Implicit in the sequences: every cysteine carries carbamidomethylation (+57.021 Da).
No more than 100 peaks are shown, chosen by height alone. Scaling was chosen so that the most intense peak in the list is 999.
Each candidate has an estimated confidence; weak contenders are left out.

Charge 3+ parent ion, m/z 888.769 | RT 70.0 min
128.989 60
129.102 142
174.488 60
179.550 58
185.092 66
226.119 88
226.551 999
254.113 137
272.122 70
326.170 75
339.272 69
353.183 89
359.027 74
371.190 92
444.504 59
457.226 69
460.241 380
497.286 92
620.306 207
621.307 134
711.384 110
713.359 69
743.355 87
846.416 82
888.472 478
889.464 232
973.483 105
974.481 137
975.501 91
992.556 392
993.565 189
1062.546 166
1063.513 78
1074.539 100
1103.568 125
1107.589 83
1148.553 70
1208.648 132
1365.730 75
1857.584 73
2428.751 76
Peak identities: 460.241 = y4; 973.483 = y9; 1074.539 = y10; 974.481 = y19^2; 620.306 = b5; 846.416 = b7; 129.102 = y1-18; 226.119 = b2-18; 621.307 = b5 13C
Putative IDs:
1. KDNYVPEVSALDTSATGLEVDPDTK 90%
Modified residues: none | Theoretical neutral mass: 2663.2814 Da | Share of listed intensity explained: 23% | Bond coverage: 6 of 24 | Source protein: 40S ribosomal protein S17 (FOMPIDRAFT_1025604, S8FB91) | Protein positions: 81-105

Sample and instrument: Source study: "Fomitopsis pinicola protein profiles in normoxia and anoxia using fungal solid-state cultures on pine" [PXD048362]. The material is from Fomitopsis pinicola. The sample was digested using trypsin. MS used: Orbitrap Exploris 480.